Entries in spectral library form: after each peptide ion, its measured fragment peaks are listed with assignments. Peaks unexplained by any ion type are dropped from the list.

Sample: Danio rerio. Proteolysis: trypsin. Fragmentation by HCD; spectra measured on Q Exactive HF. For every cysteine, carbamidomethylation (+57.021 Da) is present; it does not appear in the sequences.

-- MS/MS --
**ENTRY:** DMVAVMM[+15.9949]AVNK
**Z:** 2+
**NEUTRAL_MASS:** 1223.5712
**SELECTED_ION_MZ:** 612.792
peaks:
mz 143.119 abund 68 <int VA-CO>
mz 147.113 abund 114 <y1>
mz 171.112 abund 117 <int VA>
mz 219.080 abund 896 <a2>
mz 247.075 abund 1000 <b2>
mz 261.156 abund 207 <y2>
mz 346.143 abund 448 <b3>
mz 350.120 abund 95 <int MM[+15.9949]A>
mz 360.225 abund 89 <y3>
mz 417.178 abund 241 <b4>
mz 431.261 abund 111 <y4>
mz 449.188 abund 119 <int AVMM[+15.9949]>
mz 578.299 abund 123 <y5>
mz 645.339 abund 152 <y6-CH4SO>
mz 709.339 abund 562 <y6>
mz 744.406 abund 171 <y7-CH4SO>
mz 808.405 abund 360 <y7>
mz 815.440 abund 290 <y8-CH4SO>
mz 879.443 abund 735 <y8>
mz 978.516 abund 160 <y9>
Confidence in the match: 0.95